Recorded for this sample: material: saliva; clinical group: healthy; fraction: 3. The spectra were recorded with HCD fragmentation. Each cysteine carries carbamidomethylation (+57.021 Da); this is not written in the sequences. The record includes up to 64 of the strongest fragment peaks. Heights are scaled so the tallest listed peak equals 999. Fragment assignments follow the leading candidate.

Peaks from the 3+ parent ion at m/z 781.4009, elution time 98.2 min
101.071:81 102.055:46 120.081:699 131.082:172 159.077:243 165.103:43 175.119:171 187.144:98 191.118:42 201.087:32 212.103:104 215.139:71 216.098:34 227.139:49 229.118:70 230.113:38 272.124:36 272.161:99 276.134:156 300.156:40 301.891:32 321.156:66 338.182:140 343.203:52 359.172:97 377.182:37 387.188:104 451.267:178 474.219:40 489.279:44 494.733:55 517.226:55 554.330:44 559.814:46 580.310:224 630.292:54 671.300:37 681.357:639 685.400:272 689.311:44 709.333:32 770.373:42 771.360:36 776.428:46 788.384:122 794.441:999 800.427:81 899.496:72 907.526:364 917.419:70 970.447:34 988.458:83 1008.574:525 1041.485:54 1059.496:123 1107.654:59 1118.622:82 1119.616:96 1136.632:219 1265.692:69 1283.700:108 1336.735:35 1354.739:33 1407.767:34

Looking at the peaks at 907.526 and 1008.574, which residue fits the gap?
The gap equals 101.048 and corresponds to threonine (T), which has a residue mass of 101.048.

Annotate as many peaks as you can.
175.119 = y1 +R, 338.182 = y2 +Y, 451.267 = y3 +I, 580.310 = y4 +E, 681.357 = y5 +T, 794.441 = y6 +L, 907.526 = y7 +I, 1008.574 = y8 +T, 1136.632 = y9 +Q, 1283.700 = y10 +F, 1354.739 = y11 +A, 159.077 = b2 +SA, 272.161 = b3 +L, 387.188 = b4 +D, 474.219 = b5 +S, 689.311 = b7 +TN, 788.384 = b8 +V, 917.419 = b9 +E, 988.458 = b10 +A, 1059.496 = b11 +A, 321.156 = y2-NH3, 776.428 = y6-H2O, 1118.622 = y9-H2O, 1119.616 = y9-NH3, 559.814 = y9-H2O^2+, 1265.692 = y10-H2O, 1336.735 = y11-H2O, 1407.767 = y12-H2O, 671.300 = b7-H2O, 770.373 = b8-H2O, 771.360 = b8-NH3, 970.447 = b10-H2O, 1041.485 = b11-H2O, 131.082 = a2, 187.144 = internal-TI-CO, 201.087 = internal-EA, 212.103 = internal-QT-H2O, 215.139 = internal-TI, 216.098 = internal-TN, 229.118 = internal-LD, 230.113 = internal-QT, 272.124 = internal-EAA, 276.134 = internal-FQ, 300.156 = internal-ALD, 359.172 = internal-FQT-H2O, 377.182 = internal-FQT, 101.071 = imm. Q, 102.055 = imm. E, 120.081 = imm. F

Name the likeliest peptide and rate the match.
SALDSTNVEAAFQTILTEIYR
Chance of being right: 99%
Could also be: none close

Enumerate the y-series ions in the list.
y1, y2, y3, y4, y5, y6, y7, y8, y9, y10 and y11.

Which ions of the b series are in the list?
b2, b3, b4, b5, b7, b8, b9, b10 and b11.

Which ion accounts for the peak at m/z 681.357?
The ion at m/z 681.357 is y5, corresponding to the last 5 residues (TEIYR), charge 1+.